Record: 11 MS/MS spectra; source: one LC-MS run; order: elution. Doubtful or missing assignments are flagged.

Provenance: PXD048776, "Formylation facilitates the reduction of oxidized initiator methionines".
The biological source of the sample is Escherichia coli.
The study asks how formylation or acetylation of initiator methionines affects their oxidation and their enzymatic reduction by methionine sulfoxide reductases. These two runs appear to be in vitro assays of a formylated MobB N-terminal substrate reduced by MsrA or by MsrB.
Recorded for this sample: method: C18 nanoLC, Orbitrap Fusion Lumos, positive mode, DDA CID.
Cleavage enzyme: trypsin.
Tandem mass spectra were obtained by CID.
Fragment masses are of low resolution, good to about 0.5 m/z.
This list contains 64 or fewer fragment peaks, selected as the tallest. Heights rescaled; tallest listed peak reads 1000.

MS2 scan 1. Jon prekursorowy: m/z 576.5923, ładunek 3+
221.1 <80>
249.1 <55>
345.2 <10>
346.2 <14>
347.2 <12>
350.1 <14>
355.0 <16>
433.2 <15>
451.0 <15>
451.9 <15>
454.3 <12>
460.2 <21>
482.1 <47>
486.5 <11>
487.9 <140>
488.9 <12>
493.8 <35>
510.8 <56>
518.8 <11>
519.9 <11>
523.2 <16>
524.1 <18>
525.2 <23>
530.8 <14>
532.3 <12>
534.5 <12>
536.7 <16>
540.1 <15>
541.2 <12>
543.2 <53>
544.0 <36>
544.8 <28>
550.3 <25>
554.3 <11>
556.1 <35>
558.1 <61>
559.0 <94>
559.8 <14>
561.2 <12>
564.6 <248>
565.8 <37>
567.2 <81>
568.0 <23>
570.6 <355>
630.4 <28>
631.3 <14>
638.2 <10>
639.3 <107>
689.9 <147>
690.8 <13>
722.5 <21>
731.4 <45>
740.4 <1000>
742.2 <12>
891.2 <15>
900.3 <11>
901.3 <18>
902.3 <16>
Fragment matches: a2 = 221.1 | b2 = 249.1 | y13-H2O 3+ = 487.9 | y9 2+ = 510.8 | y14 3+ = 543.2 | precursor-H2O 3+ = 570.6 | y11 2+ = 639.3 | y12 2+ = 689.9 | y13-H2O 2+ = 731.4 | y13 2+ = 740.4
Possible sequences:
1. TFTTQETM(diox)TNAHSAR, strong
Molecular formula: C69H110N22O28S | Share of listed intensity explained: 62% | Precursor neutral mass: 1726.755 Da

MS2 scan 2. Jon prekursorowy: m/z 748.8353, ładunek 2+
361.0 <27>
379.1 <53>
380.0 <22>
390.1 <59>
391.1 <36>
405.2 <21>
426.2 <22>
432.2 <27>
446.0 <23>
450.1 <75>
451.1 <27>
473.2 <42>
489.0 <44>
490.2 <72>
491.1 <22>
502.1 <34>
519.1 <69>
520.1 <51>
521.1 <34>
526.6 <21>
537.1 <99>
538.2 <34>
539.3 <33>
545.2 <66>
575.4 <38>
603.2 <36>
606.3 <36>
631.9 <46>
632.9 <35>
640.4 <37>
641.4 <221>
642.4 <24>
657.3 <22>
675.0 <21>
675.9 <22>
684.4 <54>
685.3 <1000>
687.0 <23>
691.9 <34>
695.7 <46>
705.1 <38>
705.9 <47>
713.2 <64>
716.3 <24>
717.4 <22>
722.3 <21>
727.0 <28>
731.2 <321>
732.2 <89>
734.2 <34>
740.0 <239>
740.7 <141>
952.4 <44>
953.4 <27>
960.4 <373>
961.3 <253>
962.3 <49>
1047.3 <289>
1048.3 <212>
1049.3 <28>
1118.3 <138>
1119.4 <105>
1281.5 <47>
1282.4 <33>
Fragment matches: b3-H2O = 361.0 | b3 = 379.1 | b4 = 450.1 | b4 isotope = 451.1 | b5-H2O = 519.1 | b5 = 537.1 | b5 isotope = 538.2 | y4 = 606.3 | y10 2+ = 641.4 | y5-H2O = 716.3 | y5 = 734.2 | precursor-H2O 2+ = 740.0 | precursor-NH3 2+ = 740.7 | y7 = 960.4 | y7 isotope = 961.3 | y8 = 1047.3 | y8 isotope = 1048.3 | y9 = 1118.3 | y9 isotope = 1119.4 | y10 = 1281.5 | y10 isotope = 1282.4
Possible sequences:
1. NTYASPEQW(ox)QEK, weak
Precursor neutral mass: 1495.656 Da

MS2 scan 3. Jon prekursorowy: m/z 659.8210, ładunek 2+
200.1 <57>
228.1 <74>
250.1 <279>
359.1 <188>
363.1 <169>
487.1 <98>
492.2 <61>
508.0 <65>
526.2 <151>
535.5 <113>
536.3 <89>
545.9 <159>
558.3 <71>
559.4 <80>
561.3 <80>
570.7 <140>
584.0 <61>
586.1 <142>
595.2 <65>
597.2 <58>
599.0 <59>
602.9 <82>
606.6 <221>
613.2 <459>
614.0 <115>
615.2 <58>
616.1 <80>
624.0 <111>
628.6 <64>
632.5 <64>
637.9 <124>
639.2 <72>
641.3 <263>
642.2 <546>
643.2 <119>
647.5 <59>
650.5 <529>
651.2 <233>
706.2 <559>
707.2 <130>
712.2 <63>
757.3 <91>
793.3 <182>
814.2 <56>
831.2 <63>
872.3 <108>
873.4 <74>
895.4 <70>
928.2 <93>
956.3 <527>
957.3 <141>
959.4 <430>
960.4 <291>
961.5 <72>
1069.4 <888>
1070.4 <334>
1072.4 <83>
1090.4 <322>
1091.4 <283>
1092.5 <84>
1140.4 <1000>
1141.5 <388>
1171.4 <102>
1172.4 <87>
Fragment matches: a2 = 200.1 | b2 = 228.1 | y2 = 250.1 | a3 or y3 = 363.1 | b4 = 492.2 | y4 = 526.2 | b10 2+ = 570.7 | y5-H2O = 595.2 | y5 = 613.2 | y5 isotope = 614.0 | precursor-H2O 2+ = 650.5 | b6 = 706.2 | b6 isotope = 707.2 | y6 = 712.2 | b7 = 793.3 | y8 = 928.2 | b8 = 956.3 | b8 isotope = 957.3 | b9 = 1069.4 | b9 isotope = 1070.4 | y9 = 1091.4 | y9 isotope = 1092.5 | b10 = 1140.4 | b10 isotope = 1141.5
Possible sequences:
1. KVYTDVSYLAC(cam), very strong
Molecular formula: C59H91N13O19S | Share of listed intensity explained: 57% | Precursor neutral mass: 1317.627 Da

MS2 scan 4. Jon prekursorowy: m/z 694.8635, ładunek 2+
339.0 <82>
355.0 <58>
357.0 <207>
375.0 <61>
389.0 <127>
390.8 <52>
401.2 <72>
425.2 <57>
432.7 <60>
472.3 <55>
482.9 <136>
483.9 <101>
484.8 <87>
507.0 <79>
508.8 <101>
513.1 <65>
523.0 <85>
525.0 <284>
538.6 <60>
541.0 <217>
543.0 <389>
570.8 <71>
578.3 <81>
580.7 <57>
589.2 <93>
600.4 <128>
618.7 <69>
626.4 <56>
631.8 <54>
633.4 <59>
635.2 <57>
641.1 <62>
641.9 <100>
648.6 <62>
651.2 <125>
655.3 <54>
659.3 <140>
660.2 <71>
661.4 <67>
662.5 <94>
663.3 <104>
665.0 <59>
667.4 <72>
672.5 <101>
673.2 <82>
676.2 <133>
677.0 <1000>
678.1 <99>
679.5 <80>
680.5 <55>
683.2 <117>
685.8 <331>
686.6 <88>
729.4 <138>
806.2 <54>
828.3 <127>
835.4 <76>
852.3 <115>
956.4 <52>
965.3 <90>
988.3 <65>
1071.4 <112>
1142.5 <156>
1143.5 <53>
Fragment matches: y3 = 401.2 | y4 = 472.3 | b5-H2O = 543.0 | y5 = 600.4 | precursor-H2O 2+ = 685.8 | y6 = 729.4 | y7 = 828.3 | y8 = 956.4 | b9 = 988.3 | y9 = 1071.4 | y10 = 1142.5 | y10 isotope = 1143.5
Possible sequences:
1. M(ox)VADQVEQAILR, very strong
Molecular formula: C58H101N17O20S | Share of listed intensity explained: 23% | Precursor neutral mass: 1387.712 Da

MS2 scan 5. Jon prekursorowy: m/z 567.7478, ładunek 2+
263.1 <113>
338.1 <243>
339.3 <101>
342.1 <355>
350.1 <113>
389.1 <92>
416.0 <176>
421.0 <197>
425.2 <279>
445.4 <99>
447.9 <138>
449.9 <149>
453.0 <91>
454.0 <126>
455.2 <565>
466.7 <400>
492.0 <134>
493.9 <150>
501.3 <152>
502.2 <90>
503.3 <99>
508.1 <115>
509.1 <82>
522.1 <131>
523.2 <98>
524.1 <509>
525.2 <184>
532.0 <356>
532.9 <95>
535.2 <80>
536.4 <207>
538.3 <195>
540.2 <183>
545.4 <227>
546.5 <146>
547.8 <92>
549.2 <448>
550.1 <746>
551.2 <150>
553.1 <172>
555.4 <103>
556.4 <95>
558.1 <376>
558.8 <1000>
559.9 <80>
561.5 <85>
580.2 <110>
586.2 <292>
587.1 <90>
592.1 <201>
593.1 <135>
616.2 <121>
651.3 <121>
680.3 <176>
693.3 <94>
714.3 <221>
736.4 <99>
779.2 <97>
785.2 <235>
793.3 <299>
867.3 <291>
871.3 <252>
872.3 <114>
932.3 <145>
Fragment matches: y3 = 342.1 | b3 = 350.1 | b4 = 421.0 | y4 = 455.2 | y8 2+ = 466.7 | y9 2+ = 524.1 | b5 = 549.2 | precursor-H2O 2+ = 558.8 | y5 = 586.2 | y5 isotope = 587.1 | b6 = 680.3 | y6 = 714.3 | y7 = 785.2 | b7 = 793.3 | y8 = 932.3
Possible sequences:
1. SDFAQMLDAH, very strong
Molecular formula: C48H71N13O17S | Share of listed intensity explained: 39% | Precursor neutral mass: 1133.481 Da

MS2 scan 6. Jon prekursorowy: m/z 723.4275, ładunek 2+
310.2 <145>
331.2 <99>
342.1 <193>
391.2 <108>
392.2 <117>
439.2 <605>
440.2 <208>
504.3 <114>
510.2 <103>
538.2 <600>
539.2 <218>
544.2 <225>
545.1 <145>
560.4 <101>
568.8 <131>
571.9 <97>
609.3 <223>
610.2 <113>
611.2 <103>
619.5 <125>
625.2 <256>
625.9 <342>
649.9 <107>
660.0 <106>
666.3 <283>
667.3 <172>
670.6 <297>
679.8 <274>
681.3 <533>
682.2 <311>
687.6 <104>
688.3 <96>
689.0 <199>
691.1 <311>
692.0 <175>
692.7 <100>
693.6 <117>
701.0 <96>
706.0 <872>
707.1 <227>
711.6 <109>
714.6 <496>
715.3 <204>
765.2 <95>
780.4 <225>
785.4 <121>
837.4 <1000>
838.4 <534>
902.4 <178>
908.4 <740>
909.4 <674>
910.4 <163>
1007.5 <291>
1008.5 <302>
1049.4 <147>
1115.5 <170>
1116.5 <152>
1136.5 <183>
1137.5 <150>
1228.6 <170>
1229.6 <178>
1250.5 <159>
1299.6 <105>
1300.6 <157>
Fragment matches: b3 = 310.2 | y3 = 331.2 | b4 = 439.2 | b4 isotope = 440.2 | y10 2+ = 504.3 | a5 = 510.2 | b5 = 538.2 | b5 isotope = 539.2 | y5 = 544.2 | y11 2+ = 568.8 | b6 = 609.3 | b6 isotope = 610.2 | b7 = 666.3 | y6 = 681.3 | y6 isotope = 682.2 | precursor-H2O 2+ = 714.6 | b8 = 765.2 | y7 = 780.4 | y8 = 837.4 | y8 isotope = 838.4 | b9 = 902.4 | y9 = 908.4 | y10 = 1007.5 | b11 = 1115.5 | b11 isotope = 1116.5 | y11 = 1136.5 | y11 isotope = 1137.5 | b12 = 1228.6 | b13 = 1299.6
Possible sequences:
1. (+26)-AVLEVAGVHNVLAK, strong
Share of listed intensity explained: 54% | Precursor neutral mass: 1444.840 Da

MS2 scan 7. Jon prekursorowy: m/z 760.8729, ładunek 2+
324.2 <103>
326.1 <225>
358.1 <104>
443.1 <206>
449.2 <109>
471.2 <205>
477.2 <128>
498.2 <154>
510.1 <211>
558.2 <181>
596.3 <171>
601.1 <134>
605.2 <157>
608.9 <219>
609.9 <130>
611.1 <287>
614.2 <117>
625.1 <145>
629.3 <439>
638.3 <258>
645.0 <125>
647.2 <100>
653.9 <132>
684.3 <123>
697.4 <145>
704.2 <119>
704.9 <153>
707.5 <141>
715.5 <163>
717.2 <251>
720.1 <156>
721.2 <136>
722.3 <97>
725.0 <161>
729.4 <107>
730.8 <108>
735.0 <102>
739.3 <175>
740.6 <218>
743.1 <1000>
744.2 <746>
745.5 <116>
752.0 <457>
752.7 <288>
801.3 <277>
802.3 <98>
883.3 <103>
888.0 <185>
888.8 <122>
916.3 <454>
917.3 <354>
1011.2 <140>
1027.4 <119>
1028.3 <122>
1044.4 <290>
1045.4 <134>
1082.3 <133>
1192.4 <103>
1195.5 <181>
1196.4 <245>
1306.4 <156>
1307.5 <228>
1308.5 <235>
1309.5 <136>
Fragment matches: y3 = 326.1 | a4 = 449.2 | b4 = 477.2 | y5 = 510.1 | y10 2+ = 596.3 | b5 = 605.2 | y6 = 638.3 | y11 2+ = 653.9 | y12 2+ = 704.2 | precursor-H2O 2+ = 752.0 | y7 = 801.3 | y7 isotope = 802.3 | b7 = 883.3 | y8 = 916.3 | y9-NH3 = 1027.4 | y9 = 1044.4 | y9 isotope = 1045.4 | b9 = 1082.3 | b10 = 1195.5 | y11 = 1306.4 | b11 = 1308.5 | b11 isotope = 1309.5
Possible sequences:
1. ITDFQDYQAIIGH, very strong
Molecular formula: C69H101N17O22 | Share of listed intensity explained: 33% | Precursor neutral mass: 1519.731 Da

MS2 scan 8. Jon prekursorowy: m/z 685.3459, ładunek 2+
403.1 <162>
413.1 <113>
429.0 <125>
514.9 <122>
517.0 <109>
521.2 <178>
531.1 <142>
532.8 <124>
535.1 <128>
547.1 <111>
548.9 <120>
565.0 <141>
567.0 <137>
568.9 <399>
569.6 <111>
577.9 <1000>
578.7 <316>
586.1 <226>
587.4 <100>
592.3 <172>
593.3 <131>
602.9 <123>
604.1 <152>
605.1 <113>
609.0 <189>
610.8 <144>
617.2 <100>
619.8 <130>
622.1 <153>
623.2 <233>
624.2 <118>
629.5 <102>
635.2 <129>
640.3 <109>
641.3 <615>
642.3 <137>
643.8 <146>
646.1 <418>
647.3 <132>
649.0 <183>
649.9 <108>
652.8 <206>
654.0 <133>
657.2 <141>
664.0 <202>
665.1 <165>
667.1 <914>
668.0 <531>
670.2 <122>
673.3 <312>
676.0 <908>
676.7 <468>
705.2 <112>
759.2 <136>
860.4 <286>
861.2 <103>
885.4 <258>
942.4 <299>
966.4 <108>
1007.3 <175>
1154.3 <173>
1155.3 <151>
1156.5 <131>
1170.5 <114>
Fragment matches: y3 = 403.1 | y4 = 531.1 | y9 2+ = 577.9 | y5 = 646.1 | y5 isotope = 647.3 | precursor-H2O 2+ = 676.0 | precursor-NH3 2+ = 676.7 | b6-H2O = 705.2 | y6 = 759.2 | y7 = 860.4 | y7 isotope = 861.2 | b8 = 966.4 | y8 = 1007.3 | y9 = 1154.3 | y9 isotope = 1155.3
Possible sequences:
1. TLFM(ox)TLDQLDR isolated at M+1, very strong
Molecular formula: C59H97N15O20S | Share of listed intensity explained: 32% | Precursor neutral mass: 1368.677 Da (M+1 peak)

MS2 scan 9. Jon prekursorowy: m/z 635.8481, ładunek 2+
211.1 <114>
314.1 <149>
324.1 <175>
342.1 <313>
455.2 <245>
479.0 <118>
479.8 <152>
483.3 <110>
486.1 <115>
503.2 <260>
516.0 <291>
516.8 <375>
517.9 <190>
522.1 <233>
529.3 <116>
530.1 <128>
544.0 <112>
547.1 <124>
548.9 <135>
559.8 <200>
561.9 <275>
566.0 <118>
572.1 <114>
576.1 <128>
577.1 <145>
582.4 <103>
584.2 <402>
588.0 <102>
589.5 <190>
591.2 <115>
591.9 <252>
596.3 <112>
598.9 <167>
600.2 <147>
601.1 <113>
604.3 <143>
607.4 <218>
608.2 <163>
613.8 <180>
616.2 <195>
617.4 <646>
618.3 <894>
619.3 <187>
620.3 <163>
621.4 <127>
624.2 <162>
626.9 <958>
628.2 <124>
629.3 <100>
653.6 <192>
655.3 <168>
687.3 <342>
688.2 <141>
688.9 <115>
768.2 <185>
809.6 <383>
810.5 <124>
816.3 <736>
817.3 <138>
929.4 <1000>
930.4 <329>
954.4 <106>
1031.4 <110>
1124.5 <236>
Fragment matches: a3 = 314.1 | b3-H2O = 324.1 | b3 = 342.1 | b4 = 455.2 | y5-NH3 = 486.1 | y5 = 503.2 | b5 = 584.2 | y6 = 616.2 | precursor-H2O 2+ = 626.9 | b6 = 655.3 | y7 = 687.3 | y7 isotope = 688.2 | b7 = 768.2 | y8 = 816.3 | y8 isotope = 817.3 | y9 = 929.4 | y9 isotope = 930.4 | b9 = 954.4 | b11 = 1124.5
Possible sequences:
1. (+26)-DSILEAIDAGIK, moderate
Precursor neutral mass: 1269.682 Da

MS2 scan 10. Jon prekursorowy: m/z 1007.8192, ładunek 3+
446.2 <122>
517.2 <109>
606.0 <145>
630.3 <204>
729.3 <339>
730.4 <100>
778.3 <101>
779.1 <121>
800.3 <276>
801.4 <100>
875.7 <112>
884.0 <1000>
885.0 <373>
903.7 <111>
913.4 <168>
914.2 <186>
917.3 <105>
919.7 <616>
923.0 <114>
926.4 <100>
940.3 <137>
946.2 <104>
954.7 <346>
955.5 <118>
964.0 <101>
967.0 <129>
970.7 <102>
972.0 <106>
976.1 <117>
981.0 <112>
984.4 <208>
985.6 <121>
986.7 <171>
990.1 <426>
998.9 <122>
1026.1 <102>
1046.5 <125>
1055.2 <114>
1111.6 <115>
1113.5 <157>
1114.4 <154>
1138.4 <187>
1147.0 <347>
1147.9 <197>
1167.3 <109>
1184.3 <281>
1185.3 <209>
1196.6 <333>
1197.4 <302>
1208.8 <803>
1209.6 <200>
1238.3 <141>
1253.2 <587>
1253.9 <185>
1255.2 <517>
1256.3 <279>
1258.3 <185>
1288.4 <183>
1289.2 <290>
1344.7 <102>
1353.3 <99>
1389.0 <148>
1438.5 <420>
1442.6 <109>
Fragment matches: y4 = 446.2 | y5 = 517.2 | b6 = 606.0 | y6 = 630.3 | y7 = 729.3 | y7 isotope = 730.4 | y16 2+ or b8 = 778.3 | y8 = 800.3 | y8 isotope = 801.4 | y18 2+ = 884.0 | y9 = 913.4 | y19 2+ or b19 2+ = 919.7 | b20 2+ = 954.7 | y10 = 984.4 | b22 2+ = 1055.2 | b23 2+ = 1111.6 | y11 = 1113.5 | b24 2+ = 1147.0 | b12-NH3 = 1167.3 | b12 or y12 = 1184.3 | b25 2+ = 1196.6 | y25 2+ = 1208.8 | b13-NH3 = 1238.3 | b26 2+ = 1253.2 | b13 = 1255.2 | b13 isotope = 1256.3 | y26 2+ = 1258.3 | b27 2+ = 1288.4 | b28 2+ = 1353.3 | b30 2+ = 1438.5 | y15 = 1442.6
Possible sequences:
1. GM(diox)NTAVGDEGGYAPNLGSNAEALAVIAEAVK, moderate
Precursor neutral mass: 3020.436 Da

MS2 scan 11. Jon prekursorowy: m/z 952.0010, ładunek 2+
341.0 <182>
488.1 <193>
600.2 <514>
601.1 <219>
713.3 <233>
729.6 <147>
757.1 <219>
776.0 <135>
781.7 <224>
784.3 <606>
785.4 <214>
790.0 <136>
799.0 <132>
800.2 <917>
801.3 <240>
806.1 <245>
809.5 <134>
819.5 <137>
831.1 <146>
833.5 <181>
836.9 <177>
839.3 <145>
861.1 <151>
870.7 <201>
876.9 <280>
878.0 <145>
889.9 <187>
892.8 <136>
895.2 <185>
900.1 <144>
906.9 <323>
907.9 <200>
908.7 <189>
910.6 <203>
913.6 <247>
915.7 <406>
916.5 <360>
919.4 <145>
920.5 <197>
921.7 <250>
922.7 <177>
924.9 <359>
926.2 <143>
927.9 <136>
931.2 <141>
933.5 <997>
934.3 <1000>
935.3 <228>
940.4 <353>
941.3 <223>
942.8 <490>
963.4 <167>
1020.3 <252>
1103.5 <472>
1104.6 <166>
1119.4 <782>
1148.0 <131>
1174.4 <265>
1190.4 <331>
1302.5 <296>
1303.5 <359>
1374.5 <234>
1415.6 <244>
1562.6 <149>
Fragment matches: b3 = 341.0 | b4 = 488.1 | y6 = 600.2 | b5 = 601.1 | y7 = 713.3 | y15 2+ = 781.7 | y8 = 784.3 | y8 isotope = 785.4 | b7 = 800.2 | b7 isotope = 801.3 | y10 = 940.4 | y10 isotope = 941.3 | precursor-H2O 2+ = 942.8 | b8 = 963.4 | b9 = 1020.3 | y11 = 1103.5 | y11 isotope = 1104.6 | b10 = 1119.4 | y12 = 1174.4 | b11 = 1190.4 | y13 = 1302.5 | b12 = 1303.5 | b13 = 1374.5 | y14 = 1415.6 | y15 = 1562.6
Possible sequences:
1. (+26)-NAEFLQAYGVAIADGPLK, strong
Share of listed intensity explained: 48% | Precursor neutral mass: 1901.987 Da